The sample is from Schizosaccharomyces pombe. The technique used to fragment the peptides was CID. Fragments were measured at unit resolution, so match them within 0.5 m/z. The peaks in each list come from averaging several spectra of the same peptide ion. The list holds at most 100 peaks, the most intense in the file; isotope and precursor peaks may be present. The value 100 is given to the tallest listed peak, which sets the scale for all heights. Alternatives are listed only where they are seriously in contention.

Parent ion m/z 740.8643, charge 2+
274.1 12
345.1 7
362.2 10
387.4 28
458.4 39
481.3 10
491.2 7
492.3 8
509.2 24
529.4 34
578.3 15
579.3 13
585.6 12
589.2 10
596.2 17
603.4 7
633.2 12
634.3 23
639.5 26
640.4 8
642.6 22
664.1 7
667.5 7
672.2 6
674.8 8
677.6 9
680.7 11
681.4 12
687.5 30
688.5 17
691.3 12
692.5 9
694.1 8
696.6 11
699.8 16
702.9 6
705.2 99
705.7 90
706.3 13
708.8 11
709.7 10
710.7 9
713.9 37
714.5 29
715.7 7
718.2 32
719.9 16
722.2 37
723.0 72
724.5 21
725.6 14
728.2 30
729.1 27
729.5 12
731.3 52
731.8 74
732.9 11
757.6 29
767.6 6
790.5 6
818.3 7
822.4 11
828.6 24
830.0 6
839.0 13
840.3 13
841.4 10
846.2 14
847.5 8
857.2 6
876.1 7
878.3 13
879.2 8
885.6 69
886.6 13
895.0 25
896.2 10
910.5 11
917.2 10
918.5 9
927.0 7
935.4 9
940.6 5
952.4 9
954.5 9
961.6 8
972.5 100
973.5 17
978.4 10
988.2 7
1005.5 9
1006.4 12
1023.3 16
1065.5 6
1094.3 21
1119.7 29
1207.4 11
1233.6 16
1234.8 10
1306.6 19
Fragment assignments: y10 972.5, parent-18^2 731.8, y9 885.6, y4 458.4, y5 529.4, y7 757.6, y11 1119.7, y3 387.4, b4 509.2, y8 828.6, y6 642.6, b7 724.5, b13 1306.6, y10+i 973.5, b5 596.2, y12 1233.6, b5-18 578.3, y9+i 886.6, b8-17 822.4, b3 362.2, a4 481.3, b9-17 935.4, b9 952.4, b10-18 1005.5, b4-17 492.3, b3-17 345.1, b4-18 491.2
Rank 1: C(+57.02)SNFSGADLAALVR, 99%
Intensity explained: 36%; Bonds covered: 11 of 13; Protein match: Uncharacterized AAA domain-containing protein C16E9.10c (SPBC16E9.10c, O14325); Taxon: Schizosaccharomyces pombe; Order not fixed by the main ion series: C1-S2, L12-V13